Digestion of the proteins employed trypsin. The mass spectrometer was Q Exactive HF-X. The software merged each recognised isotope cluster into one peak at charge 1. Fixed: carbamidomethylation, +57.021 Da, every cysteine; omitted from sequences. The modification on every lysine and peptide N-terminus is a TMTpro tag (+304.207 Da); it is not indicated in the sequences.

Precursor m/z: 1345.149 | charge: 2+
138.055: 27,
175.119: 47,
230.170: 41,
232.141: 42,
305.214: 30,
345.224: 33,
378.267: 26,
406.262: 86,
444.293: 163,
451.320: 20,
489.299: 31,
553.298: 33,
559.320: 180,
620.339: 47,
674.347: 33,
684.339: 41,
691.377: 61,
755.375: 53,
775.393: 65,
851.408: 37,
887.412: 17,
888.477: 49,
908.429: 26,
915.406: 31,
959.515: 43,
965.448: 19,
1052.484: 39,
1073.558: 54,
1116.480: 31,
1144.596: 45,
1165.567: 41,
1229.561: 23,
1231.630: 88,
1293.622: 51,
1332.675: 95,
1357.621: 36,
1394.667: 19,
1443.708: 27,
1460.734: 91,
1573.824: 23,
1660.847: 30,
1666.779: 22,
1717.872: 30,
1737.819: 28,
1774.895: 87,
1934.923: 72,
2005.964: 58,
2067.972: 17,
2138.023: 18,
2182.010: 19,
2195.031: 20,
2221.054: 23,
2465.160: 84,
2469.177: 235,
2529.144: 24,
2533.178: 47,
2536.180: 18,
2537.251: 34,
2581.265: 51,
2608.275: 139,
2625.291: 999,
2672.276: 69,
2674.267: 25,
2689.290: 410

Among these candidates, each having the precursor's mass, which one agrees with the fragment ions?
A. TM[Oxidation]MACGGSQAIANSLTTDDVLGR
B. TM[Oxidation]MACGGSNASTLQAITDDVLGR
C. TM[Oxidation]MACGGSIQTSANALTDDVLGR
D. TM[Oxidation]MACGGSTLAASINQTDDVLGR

TM[Oxidation]MACGGSIQTSANALTDDVLGR, candidate C.

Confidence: very likely, 90%
Runners-up: TMM[Oxidation]ACGGSIQTSANALTDDVLGR [long shot, 10%]
Interpreted peaks for the first candidate:
* 175.119 = y1
* 232.141 = y2
* 305.214 = cleaved tag
* 345.224 = y3
* 378.267 = a1
* 406.262 = b1
* 444.293 = y4
* 489.299 = b2-CH4SO
* 553.298 = b2
* 559.320 = y5
* 620.339 = b3-CH4SO
* 674.347 = y6
* 684.339 = b3
* 691.377 = b4-CH4SO
* 755.375 = b4
* 775.393 = y7
* 851.408 = b5-CH4SO
* 887.412 = a5
* 888.477 = y8
* 908.429 = b6-CH4SO
* 915.406 = b5
* 959.515 = y9
* 965.448 = b7-CH4SO
* 1052.484 = b8-CH4SO
* 1073.558 = y10
* 1116.480 = b8
* 1144.596 = y11
* 1165.567 = b9-CH4SO
* 1229.561 = b9
* 1231.630 = y12
* 1293.622 = b10-CH4SO
* 1332.675 = y13
* 1357.621 = b10
* 1394.667 = b11-CH4SO
* 1443.708 = y14-NH3
* 1460.734 = y14
* 1573.824 = y15
* 1660.847 = y16
* 1666.779 = b14-CH4SO
* 1717.872 = y17
* 1737.819 = b15-CH4SO
* 1774.895 = y18
* 1934.923 = y19
* 2005.964 = y20
* 2182.010 = b19-CH4SO
* 2689.290 = prec